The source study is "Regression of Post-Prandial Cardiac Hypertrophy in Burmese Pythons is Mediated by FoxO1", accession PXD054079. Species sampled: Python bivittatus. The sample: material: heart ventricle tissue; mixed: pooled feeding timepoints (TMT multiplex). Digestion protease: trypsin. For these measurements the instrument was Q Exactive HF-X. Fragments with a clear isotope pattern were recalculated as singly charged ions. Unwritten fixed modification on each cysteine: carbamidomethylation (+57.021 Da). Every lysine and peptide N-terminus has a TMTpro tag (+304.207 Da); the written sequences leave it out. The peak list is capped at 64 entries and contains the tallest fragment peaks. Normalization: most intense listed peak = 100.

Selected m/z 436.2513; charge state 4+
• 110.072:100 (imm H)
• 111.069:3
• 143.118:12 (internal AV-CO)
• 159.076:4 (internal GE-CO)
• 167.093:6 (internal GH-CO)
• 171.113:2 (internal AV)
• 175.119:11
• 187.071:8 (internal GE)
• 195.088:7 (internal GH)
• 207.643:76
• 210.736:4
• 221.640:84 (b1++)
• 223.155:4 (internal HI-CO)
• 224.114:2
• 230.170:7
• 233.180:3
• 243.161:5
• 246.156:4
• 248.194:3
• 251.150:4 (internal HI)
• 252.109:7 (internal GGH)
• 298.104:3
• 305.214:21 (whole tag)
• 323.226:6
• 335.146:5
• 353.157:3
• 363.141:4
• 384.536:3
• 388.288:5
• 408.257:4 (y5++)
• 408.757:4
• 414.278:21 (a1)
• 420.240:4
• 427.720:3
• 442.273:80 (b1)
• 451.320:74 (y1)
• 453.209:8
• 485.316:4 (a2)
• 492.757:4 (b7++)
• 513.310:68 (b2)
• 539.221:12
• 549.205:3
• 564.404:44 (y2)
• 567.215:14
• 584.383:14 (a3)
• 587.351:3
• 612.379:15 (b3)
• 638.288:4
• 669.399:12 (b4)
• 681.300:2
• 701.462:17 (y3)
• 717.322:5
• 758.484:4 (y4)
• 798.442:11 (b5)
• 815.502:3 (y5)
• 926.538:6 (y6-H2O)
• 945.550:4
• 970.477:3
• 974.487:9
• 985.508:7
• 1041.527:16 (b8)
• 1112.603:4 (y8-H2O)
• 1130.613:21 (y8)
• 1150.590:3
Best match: HAVGEEGGHIK (0.99)
Modified residues: only the fixed ones; Molecular formula: C64[13C]14H126N18[15N]4O22; Monoisotopic mass: 1740.9768 Da; Precursor error: -0.4 ppm; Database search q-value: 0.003; Taxon: Python bivittatus; Stretches of unproven order: none